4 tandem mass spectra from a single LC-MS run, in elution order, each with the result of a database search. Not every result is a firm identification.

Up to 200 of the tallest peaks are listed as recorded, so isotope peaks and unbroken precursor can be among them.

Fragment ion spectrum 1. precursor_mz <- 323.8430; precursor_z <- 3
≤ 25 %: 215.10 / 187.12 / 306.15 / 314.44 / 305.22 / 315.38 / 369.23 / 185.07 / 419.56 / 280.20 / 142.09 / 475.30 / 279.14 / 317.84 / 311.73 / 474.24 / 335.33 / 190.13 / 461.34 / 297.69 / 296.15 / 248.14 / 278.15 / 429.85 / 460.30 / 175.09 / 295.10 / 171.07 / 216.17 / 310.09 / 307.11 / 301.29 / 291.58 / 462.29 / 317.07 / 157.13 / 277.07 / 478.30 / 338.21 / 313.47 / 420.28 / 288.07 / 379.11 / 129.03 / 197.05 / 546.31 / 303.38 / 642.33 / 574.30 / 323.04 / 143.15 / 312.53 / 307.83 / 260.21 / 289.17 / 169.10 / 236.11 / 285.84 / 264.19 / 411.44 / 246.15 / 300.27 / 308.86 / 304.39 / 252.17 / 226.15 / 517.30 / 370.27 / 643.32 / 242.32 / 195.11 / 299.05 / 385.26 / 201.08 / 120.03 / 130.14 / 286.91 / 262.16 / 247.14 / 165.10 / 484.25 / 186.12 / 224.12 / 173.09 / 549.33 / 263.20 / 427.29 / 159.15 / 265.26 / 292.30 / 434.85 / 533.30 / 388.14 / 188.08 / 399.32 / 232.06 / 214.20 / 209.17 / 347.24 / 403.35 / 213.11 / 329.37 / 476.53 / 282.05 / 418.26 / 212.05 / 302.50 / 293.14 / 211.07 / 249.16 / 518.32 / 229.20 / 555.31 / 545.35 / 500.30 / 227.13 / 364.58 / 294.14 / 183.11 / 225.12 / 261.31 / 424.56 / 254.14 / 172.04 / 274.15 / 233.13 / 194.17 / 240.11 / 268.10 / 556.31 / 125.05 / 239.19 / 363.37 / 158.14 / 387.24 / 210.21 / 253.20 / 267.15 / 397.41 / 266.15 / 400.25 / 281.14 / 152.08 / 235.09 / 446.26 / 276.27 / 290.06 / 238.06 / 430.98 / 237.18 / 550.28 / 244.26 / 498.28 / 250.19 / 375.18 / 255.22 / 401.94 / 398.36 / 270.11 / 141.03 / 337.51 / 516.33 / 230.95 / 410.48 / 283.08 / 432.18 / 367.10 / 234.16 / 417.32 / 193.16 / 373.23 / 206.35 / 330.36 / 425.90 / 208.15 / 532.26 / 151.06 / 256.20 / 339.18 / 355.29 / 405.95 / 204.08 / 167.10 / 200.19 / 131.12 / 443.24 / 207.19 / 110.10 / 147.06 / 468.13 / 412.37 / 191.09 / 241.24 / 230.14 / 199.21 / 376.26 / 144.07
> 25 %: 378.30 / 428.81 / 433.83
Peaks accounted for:
ion	m/z
y1	175.09
a2	187.12
b2	215.10
y4^2	278.15
y2	369.23
y2+i	370.27
y6^2	378.30
y7^2	428.81
Shortlist:
1. ITLSADH[Carbamidomethyl]R: fairly high, 90%
Elemental formula: C40H68N14O14; Cleavages seen: 5 of 7; From protein: Transcriptional regulator MraZ (mraZ, P9WJN9); Location: 87-94; Order not fixed by the main ion series: L3-S4, A5-D6

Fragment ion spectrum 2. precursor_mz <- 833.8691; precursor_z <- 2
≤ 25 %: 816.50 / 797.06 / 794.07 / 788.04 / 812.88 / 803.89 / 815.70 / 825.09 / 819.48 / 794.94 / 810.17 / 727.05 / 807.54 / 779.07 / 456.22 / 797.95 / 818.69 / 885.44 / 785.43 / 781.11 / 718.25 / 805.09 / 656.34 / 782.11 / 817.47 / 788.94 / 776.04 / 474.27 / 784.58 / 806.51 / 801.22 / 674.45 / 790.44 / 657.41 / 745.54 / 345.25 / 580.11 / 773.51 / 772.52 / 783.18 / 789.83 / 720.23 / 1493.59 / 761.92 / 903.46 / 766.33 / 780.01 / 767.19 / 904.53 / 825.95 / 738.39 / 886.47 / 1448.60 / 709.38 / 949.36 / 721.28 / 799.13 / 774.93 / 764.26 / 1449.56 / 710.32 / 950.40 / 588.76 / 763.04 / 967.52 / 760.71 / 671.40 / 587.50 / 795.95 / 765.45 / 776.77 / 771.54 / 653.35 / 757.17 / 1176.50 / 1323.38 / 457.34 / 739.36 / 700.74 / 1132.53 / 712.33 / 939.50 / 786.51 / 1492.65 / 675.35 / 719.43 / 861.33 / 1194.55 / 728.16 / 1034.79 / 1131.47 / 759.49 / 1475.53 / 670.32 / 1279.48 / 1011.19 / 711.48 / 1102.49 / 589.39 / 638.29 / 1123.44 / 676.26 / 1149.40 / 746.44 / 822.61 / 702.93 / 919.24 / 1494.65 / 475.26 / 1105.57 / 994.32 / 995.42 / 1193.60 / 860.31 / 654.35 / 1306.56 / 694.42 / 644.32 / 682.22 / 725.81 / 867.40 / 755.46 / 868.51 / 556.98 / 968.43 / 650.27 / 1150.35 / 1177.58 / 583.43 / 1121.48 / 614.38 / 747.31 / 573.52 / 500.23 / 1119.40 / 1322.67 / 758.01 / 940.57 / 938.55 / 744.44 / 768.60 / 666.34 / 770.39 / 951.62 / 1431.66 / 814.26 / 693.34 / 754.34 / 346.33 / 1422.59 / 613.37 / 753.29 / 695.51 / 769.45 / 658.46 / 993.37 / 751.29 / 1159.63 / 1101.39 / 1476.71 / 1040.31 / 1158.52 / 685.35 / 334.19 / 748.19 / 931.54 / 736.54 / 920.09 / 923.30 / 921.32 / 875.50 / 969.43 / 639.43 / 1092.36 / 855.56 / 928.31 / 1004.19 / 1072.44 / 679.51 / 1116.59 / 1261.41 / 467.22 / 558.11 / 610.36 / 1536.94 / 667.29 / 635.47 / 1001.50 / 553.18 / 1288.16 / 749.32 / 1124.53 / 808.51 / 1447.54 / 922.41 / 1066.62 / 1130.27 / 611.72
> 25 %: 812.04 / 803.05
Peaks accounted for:
ion	m/z
y13^2	727.05
y8	816.50
y8+i	817.47
precursor-H2O^2	825.09
Shortlist:
1. TIFEGYSAASIEGIR, carrying an iron(III) ion in place of three protons (+52.911 Da) at an undetermined site: low, 40%
2. other: low, 60%

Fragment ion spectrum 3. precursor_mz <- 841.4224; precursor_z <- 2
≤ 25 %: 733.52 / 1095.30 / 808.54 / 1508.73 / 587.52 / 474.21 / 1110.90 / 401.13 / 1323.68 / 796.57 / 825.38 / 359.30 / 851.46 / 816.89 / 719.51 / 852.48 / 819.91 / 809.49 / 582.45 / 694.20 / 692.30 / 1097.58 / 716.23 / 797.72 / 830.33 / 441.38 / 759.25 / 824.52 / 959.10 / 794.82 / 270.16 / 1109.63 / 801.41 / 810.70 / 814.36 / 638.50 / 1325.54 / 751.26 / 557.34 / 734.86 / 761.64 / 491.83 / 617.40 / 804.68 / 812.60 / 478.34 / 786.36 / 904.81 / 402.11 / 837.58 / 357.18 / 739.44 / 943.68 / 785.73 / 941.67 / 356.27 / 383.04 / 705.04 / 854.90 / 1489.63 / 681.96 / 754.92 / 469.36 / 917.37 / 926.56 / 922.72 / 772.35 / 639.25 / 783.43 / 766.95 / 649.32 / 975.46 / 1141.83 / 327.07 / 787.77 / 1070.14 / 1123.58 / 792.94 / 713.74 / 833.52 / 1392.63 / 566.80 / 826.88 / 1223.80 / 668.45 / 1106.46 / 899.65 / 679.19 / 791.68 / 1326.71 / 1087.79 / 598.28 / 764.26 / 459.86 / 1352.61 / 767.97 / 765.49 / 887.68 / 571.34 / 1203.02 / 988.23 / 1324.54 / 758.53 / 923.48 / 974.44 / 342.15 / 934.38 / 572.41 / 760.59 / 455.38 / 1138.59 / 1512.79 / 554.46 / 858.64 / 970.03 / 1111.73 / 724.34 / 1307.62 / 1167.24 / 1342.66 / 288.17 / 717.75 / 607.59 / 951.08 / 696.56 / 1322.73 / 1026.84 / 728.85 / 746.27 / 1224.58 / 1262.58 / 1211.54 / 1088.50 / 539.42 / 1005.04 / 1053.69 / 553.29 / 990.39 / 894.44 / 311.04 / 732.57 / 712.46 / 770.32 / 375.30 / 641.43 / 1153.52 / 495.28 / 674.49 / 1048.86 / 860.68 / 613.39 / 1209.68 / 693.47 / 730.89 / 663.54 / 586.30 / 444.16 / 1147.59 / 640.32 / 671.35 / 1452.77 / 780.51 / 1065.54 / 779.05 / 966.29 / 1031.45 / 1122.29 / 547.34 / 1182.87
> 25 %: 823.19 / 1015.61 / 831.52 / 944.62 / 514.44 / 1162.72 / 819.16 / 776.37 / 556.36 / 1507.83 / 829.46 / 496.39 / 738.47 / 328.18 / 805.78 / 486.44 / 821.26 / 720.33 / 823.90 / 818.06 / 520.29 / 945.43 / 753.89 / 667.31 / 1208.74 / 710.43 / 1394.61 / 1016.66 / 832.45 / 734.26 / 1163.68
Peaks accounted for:
ion	m/z
y2	288.17
b4	357.18
y3	359.30
y4	474.21
b5	520.29
y5	587.52
b6-H2O	649.32
y11^2	663.54
b6	667.31
b6+i	668.45
b7	738.47
b7+i	739.44
y7	831.52
b8	851.46
y8-H2O	926.56
y8	944.62
y8+i	945.43
y9	1015.61
y9+i	1016.66
y10	1162.72
y10+i	1163.68
b11	1208.74
b11+i	1209.68
b12	1323.68
b12+i	1324.54
b14	1507.83
b14+i	1508.73
Shortlist:
1. GLADYFALDELDAIR: high, 99%
Elemental formula: C76H116N18O25; Cleavages seen: 10 of 14; From protein: Probable biotin-dependent acyl-coenzyme A carboxylase beta2 subunit (accD2, O86318); Location: 236-250; Order not fixed by the main ion series: G1-D4, D9-E10

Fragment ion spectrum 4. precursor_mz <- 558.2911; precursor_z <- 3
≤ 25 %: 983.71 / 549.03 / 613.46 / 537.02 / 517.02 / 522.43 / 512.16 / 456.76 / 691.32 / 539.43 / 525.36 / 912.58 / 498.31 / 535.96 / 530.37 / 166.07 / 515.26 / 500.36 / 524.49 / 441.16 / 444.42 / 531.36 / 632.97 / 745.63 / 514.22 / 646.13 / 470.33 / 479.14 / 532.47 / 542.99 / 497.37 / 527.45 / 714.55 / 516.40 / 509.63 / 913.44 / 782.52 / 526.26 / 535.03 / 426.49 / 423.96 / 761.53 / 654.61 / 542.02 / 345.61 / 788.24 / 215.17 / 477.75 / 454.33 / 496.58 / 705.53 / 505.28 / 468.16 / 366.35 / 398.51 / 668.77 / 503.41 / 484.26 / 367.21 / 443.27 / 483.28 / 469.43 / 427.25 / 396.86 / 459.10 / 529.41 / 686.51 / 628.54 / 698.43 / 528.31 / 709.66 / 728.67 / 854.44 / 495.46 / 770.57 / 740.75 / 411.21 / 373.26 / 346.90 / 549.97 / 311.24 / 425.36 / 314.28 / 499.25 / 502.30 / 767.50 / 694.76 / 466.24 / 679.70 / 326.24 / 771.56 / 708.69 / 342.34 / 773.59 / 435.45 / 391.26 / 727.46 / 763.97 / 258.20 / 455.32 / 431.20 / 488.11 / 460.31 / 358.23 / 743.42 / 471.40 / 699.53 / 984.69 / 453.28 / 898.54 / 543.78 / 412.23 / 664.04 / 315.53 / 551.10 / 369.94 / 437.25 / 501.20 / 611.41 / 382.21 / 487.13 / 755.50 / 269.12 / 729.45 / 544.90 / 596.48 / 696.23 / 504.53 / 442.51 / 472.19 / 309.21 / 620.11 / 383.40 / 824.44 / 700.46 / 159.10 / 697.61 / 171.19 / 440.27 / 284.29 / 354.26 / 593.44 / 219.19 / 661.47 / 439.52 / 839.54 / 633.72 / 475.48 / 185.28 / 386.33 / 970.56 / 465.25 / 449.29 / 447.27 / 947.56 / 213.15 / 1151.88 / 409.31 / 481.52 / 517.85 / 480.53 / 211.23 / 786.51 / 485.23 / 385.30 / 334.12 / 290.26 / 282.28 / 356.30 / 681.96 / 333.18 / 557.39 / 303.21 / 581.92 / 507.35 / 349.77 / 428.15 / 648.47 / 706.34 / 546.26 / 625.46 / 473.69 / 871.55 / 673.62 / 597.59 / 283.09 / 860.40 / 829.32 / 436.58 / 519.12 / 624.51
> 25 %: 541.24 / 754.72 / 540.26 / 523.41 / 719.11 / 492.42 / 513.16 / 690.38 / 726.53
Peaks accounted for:
ion	m/z
y1	166.07
b4	385.30
y4	409.31
b8^2	456.76
b9^2	492.42
b5	500.36
b5+i	501.20
y5	522.43
b10^2	541.24
y6	593.44
b6	613.46
b12^2	632.97
y7	690.38
y7+i	691.32
b14^2	719.11
b7	726.53
b7+i	727.46
b15-H2O^2	745.63
b15^2	754.72
y8	761.53
b8	912.58
b8+i	913.44
y9	947.56
b9	983.71
b9+i	984.69
Shortlist:
1. LVDGDIIWAPAIDGAF: fairly high, 90%
Elemental formula: C79H117N17O23; Cleavages seen: 11 of 15; From protein: Type 1 encapsulin shell protein (enc, I6WZG6); Location: 198-213; Order not fixed by the main ion series: L1-G4, D13-G14

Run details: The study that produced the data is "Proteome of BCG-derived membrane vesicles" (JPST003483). The sample was sourced from Mycobacterium tuberculosis variant bovis BCG. Vesicle proteins (10 µg) separated by 12% SDS-PAGE, Coomassie stained, 4 gel pieces per lane excised, reduced, alkylated, trypsin in-gel digested; nanoLC-MS/MS on Orbitrap Velos Pro with Advance UHPLC. Sample conditions: strain: BCG; material: membrane vesicles; extract: SDS-PAGE in-gel tryptic digest. The digest was prepared with trypsin. MS instrument: LTQ Orbitrap Velos Pro. Low-resolution MS/MS; allow 0.5 m/z on fragment masses.